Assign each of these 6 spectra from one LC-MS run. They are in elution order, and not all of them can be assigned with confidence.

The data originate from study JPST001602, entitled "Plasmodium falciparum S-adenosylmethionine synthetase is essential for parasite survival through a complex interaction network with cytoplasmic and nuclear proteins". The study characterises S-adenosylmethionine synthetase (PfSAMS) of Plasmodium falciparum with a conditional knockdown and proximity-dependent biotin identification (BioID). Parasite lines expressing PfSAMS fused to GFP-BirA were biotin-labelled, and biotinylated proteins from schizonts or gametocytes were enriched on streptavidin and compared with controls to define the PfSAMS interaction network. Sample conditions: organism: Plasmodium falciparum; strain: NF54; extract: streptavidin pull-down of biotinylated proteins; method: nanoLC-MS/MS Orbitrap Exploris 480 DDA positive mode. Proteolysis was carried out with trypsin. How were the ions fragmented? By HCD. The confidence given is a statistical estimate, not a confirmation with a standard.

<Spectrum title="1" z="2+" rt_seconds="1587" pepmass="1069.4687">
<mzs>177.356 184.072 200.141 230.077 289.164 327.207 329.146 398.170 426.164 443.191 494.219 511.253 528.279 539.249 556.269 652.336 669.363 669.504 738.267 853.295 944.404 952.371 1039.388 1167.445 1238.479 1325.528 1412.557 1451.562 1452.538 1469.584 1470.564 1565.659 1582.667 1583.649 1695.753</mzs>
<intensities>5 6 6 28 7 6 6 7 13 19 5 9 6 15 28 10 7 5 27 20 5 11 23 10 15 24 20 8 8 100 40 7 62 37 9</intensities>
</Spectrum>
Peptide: NN[+0.9840]VNILGSSAQSVDC[+57.0215]C[+57.0215]ENR (confidence 90%); else N[+0.9840]NVNILGSSAQSVDC[+57.0215]C[+57.0215]ENR (confidence 10%)
The site of the modification is ambiguous.
Modified residues: deamidation on N2, carbamidomethylation on C15 and carbamidomethylation on C16 | Bond coverage: 14 of 18
Fragment ions (first sequence): y2+ (289.164), y5+ (738.267), y6+ (853.295), y7+ (952.371), y8+ (1039.388), y9+ (1167.445), y10+ (1238.479), y11+ (1325.528), y12+ (1412.557), y13+ (1469.584), y14+ (1582.667), y15+ (1695.753), b2+ (230.077), b3+ (329.146), b4+ (443.191), b5+ (556.269), b6+ (669.363), y13-H2O+ (1451.562), y13-NH3+ (1452.538), y14-NH3+ (1565.659), b4-NH3+ (426.164), b5-NH3+ (539.249), b6-NH3+ (652.336), a5+ (528.279), internal VNI (327.207)

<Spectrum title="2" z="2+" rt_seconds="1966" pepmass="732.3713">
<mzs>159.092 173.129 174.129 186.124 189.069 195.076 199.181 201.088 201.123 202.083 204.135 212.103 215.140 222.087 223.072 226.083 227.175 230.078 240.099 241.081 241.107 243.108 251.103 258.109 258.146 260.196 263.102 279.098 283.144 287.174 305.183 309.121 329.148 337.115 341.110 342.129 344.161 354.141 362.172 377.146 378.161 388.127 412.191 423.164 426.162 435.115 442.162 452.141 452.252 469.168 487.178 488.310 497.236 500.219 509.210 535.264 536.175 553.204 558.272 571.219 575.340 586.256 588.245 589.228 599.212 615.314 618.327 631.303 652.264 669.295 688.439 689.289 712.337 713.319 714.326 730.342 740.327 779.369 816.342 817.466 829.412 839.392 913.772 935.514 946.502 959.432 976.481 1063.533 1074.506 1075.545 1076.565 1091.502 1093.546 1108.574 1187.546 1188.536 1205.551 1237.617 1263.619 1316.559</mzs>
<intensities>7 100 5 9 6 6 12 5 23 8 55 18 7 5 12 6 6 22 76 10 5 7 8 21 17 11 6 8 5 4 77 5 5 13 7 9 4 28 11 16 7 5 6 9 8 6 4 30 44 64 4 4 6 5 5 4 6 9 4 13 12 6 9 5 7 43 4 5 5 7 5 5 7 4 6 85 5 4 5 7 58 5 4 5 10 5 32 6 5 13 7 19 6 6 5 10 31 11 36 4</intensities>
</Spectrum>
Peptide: TVGMEEELSLDIK (confidence 90%)
Modified residues: none | Bond coverage: 8 of 12 | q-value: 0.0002 | Specificity: one end was not made by the enzyme
Fragment ions: y2+ (260.196), y4+ (488.310), y5+ (575.340), y7+ (817.466), y8+ (946.502), y9+ (1075.545), y11+ (1263.619), b2+ (201.123), b3+ (258.146), b5-H2O+ (500.219), a2+ (173.129)

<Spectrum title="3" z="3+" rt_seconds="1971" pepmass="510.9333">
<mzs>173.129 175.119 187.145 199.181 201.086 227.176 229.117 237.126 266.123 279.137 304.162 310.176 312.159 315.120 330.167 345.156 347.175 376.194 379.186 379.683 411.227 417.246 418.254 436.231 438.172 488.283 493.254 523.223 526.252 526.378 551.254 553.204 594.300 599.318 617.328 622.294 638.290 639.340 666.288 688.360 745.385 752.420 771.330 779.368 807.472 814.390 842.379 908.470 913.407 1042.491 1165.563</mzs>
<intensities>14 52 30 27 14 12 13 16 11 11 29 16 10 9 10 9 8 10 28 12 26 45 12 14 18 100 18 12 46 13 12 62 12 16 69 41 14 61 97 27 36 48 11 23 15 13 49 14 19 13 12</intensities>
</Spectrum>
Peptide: N[+0.9840]NHADLILLDTYK (confidence 50%); else NN[+0.9840]HADLILLDTYK (confidence 50%)
The site of the modification is ambiguous.
Fragment ions (first sequence): y2+ (310.176), y3+ (411.227), y4+ (526.252), y5+ (639.340), y6+ (752.420), b4+ (438.172), b5+ (553.204), b6+ (666.288), b7+ (779.368), a6+ (638.290), internal LDT-H2O (312.159), internal LDT (330.167)

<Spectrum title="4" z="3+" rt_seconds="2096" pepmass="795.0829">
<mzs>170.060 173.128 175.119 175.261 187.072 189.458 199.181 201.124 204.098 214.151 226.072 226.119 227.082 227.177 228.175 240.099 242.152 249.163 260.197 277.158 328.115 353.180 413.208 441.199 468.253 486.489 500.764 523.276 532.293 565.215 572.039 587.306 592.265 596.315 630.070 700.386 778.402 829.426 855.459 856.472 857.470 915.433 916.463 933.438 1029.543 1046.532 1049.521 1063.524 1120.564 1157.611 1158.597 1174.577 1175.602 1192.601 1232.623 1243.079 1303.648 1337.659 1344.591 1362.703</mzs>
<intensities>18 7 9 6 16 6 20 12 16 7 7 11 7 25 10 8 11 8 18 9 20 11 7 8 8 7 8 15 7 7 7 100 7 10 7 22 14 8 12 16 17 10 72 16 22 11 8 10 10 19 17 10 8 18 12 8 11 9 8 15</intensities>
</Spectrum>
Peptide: QQLIAHN[+0.9840]GSIQYISEIPDDLK (confidence 90%)
Modified residues: deamidation on N7 | Bond coverage: 8 of 20
Fragment ions: y2+ (260.197), y5+ (587.306), y6+ (700.386), y7+ (829.426), y8+ (916.463), y9+ (1029.543), y10+ (1192.601), y16++ (915.433), b11++ (596.315), y10-NH3+ (1175.602), y11-NH3+ (1303.648), b2-NH3+ (240.099), b3-NH3+ (353.180), b9-NH3+ (933.438), b10-NH3+ (1046.532), b10-H2O++ (523.276), b11-NH3+ (1174.577), b12-NH3+ (1337.659), internal SI-CO (173.128), internal LI-CO (199.181), internal SI (201.124), internal LI (227.177), internal PDD (328.115), internal IPDD (441.199)

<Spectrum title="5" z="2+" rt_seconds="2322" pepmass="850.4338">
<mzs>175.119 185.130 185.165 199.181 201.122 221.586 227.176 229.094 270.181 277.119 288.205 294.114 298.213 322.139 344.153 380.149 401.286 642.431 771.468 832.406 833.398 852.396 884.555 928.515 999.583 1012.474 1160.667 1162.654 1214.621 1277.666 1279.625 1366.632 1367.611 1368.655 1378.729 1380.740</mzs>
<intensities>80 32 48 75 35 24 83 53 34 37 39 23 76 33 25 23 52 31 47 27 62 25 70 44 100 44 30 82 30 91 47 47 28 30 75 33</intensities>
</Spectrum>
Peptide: TGYTDYDLEQIILR (confidence 99%)
Modified residues: none | Bond coverage: 10 of 13 | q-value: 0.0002 | Specificity: one end was not made by the enzyme
Fragment ions: y1+ (175.119), y2+ (288.205), y3+ (401.286), y5+ (642.431), y6+ (771.468), y7+ (884.555), y8+ (999.583), y9+ (1162.654), y10+ (1277.666), y11+ (1378.729), b3+ (322.139), internal II-CO (199.181), internal II (227.176)

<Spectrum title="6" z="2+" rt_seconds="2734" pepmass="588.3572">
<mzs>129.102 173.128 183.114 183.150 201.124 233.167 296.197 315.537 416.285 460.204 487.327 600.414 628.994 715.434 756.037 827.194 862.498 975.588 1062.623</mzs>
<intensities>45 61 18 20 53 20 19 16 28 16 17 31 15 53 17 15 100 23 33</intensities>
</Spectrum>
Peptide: LSIFDIAGLVK (confidence 99%)
Modified residues: none | Bond coverage: 7 of 10 | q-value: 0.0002 | Specificity: one end was not made by the enzyme
Fragment ions: y4+ (416.285), y5+ (487.327), y6+ (600.414), y7+ (715.434), y8+ (862.498), y9+ (975.588), y10+ (1062.623), b2+ (201.124), y1-H2O+ (129.102), b2-H2O+ (183.114), b3-H2O+ (296.197), a2+ (173.128)